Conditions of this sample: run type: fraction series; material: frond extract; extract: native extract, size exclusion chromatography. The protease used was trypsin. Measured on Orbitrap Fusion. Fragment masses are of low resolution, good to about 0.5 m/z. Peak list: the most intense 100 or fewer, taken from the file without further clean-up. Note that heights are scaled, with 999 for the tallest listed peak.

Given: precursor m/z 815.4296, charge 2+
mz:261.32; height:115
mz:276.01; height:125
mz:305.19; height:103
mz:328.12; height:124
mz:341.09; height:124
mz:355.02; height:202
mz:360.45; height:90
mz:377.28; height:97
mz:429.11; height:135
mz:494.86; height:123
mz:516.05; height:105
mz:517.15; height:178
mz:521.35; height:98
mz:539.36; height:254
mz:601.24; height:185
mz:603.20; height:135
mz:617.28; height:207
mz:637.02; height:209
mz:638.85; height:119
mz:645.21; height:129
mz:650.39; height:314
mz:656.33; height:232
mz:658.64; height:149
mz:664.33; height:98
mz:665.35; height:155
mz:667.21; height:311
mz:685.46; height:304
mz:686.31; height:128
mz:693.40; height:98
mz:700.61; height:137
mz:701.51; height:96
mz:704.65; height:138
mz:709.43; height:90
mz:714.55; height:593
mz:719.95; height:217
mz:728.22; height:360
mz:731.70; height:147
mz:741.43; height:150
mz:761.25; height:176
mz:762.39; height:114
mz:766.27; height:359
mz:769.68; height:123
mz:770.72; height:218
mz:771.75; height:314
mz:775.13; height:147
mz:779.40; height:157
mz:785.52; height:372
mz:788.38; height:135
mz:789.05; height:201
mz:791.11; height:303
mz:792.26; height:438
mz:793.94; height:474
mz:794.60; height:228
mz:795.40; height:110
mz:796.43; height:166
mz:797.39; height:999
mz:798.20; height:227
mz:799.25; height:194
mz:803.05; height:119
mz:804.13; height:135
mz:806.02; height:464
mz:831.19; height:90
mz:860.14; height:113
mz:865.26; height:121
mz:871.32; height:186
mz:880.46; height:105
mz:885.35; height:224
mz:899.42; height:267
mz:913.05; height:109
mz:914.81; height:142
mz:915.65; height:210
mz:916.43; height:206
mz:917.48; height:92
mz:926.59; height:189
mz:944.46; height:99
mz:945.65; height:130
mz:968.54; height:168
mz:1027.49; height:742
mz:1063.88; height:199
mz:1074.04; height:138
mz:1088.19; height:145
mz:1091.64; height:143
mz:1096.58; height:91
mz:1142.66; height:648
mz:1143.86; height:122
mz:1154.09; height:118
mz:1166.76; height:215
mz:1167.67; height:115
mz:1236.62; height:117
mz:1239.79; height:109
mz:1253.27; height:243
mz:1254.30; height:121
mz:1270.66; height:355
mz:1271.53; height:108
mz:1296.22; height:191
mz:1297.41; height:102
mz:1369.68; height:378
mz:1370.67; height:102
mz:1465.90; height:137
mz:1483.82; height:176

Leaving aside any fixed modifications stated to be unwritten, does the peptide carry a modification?
No reportable modification.

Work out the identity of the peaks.
y6 = 650.39; y8 +IY = 926.59; y9 +T = 1027.49; y10 +D = 1142.66; y11 +Q = 1270.66; y12 +V = 1369.68; y12++ = 685.46; b2 +IF = 261.32; b5 +VQD = 603.20; b13 = 1483.82; y7-NH3 = 796.43; p-H2O++ = 806.02; y10 isotope = 1143.86; y11 isotope = 1271.53; y12 isotope = 1370.67

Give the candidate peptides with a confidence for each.
IFVQDTIYDAFVAK
Match confidence: high, 99%

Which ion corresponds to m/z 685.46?
The ion y12++ gives the peak at m/z 685.46; it corresponds to the last 12 residues (VQDTIYDAFVAK), charge 2+.